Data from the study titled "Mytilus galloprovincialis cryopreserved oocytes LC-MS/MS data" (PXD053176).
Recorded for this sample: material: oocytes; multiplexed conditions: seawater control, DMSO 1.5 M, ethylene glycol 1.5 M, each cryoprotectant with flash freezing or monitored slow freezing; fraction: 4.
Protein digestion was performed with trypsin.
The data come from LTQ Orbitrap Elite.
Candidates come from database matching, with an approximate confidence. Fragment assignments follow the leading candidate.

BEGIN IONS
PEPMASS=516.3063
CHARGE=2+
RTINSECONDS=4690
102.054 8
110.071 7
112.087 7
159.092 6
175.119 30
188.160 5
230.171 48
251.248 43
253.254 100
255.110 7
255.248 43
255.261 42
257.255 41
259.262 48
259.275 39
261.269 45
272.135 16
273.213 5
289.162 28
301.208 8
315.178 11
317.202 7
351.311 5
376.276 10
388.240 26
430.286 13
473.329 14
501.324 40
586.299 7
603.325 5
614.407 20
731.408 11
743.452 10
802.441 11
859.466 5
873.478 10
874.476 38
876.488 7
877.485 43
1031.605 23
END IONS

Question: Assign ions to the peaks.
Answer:
175.119	y1 +R
289.162	y2 +N
731.408	y6
301.208	b1 +[TMT6plex]-A
388.240	b2 +S
501.324	b3 +L
614.407	b4 +L
743.452	b5 +E
272.135	y2-NH3
273.213	a1
473.329	a3
1031.605	prec
102.054	imm E
112.087	imm R-NH3
230.171	tag ion

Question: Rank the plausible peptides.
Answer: [TMT6plex]-ASLLENR
How sure: 99%

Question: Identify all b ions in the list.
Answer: b1, b2, b3, b4 and b5.

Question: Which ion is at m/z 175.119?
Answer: The peak at m/z 175.119 is the ion y1, which here means the last residue (R), charge 1+.

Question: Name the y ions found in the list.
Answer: y1, y2 and y6.

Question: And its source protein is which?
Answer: Bromodomain adjacent to zinc finger domain protein 1A (MGAL_10B042218, A0A8B6GMW3), residues 905 to 911.